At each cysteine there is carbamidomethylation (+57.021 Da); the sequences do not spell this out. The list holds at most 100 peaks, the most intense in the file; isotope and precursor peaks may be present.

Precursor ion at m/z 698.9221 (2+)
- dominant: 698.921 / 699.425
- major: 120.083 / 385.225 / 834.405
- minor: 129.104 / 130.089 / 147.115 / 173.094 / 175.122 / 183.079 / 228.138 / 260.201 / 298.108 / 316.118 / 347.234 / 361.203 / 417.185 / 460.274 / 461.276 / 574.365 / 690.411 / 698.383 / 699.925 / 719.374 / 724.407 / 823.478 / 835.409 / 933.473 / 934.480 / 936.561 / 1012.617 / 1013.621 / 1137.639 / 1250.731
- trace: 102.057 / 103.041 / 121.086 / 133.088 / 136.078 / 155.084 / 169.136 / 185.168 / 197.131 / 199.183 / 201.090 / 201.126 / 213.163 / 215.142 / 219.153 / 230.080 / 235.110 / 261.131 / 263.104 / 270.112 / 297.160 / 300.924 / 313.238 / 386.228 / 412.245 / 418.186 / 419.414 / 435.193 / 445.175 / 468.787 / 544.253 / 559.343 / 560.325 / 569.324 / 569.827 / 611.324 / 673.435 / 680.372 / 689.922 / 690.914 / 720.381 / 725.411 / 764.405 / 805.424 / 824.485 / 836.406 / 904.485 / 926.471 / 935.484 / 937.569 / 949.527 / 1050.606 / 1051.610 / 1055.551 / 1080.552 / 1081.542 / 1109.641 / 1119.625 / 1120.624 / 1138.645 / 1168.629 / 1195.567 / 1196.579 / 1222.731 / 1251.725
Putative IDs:
1. RIDPELVLNSLK, confident
Elemental formula: C62H109N17O19
Calculated monoisotopic mass: 1395.8086 Da
Share of listed intensity explained: 65%
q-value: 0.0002
Protein: PepSY domain-containing protein (BTBSAS_100026, A0A1D2L745)
Peak identities: 147.115 -> y1 | 260.201 -> y2 | 347.234 -> y3 | 461.276 -> y4 | 574.365 -> y5 | 673.435 -> y6 | 1012.617 -> y9 | 385.225 -> b3 | 611.324 -> b5 | 724.407 -> b6 | 823.478 -> b7 | 412.245 -> b7 2+ | 936.561 -> b8 | 468.787 -> b8 2+ | 1050.606 -> b9 | 1137.639 -> b10 | 569.324 -> b10 2+ | 1250.731 -> b11 | 129.104 -> y1-H2O | 130.089 -> y1-NH3 | 1109.641 -> y10-H2O | 1222.731 -> y11-H2O | 460.274 -> b8-NH3 2+ | 1119.625 -> b10-H2O | 560.325 -> b10-H2O 2+ | 689.922 -> parent-H2O 2+ | 690.411 -> parent-NH3 2+ | 698.921 -> parent 2+ | 185.168 -> int. LV-CO | 201.126 -> int. SL | 213.163 -> int. LV | 228.138 -> int. LN | 102.057 -> E immonium | 386.228 -> b3 iso1 | 569.827 -> b10 2+ iso1 | 690.914 -> parent-NH3 2+ iso1 | 699.425 -> parent 2+ iso1 | 699.925 -> parent 2+ iso2 | 725.411 -> b6 iso1 | 824.485 -> b7 iso1 | 937.569 -> b8 iso1 | 1013.621 -> y9 iso1 | 1051.610 -> b9 iso1 | 1120.624 -> b10-H2O iso1 | 1138.645 -> b10 iso1 | 1251.725 -> b11 iso1

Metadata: The digestion used trypsin. Instrument and fragmentation method: Q Exactive HF-X, HCD.